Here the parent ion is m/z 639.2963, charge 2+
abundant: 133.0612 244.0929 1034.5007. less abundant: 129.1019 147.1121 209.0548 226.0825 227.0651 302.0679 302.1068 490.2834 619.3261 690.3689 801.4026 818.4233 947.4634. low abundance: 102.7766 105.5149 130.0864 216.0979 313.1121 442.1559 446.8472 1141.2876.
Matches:
#1 DQSEQAETEIK 99%
PTMs: none
Formula: C51H84N14O24
Monoisotopic mass: 1276.5783 Da
Mass error: -0.2 ppm
Matched intensity: 76%
Bonds covered: 7 of 10
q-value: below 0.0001
Measured neutral mass: 1276.578 Da
Residues the ladder does not order: D1-Q2, T8-I10
What each peak is: 244.0929: b2 | 1034.5007: y9 | 690.3689: y6 | 227.0651: b2-NH3 | 129.1019: y1-H2O | 818.4233: y7 | 147.1121: y1 | 947.4634: y8 | 619.3261: y5 | 226.0825: b2-H2O | 490.2834: y4 | 801.4026: y7-NH3 | 130.0864: y1-NH3 | 216.0979: a2 | 313.1121: b3-H2O | 442.1559: b4-H2O

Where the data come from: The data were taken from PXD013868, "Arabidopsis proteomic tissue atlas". The sample is from Arabidopsis thaliana. Sample conditions: strain: Columbia-0; genotype: wild type. Protease: trypsin. Fragment spectra were generated by HCD and measured on Q Exactive HF.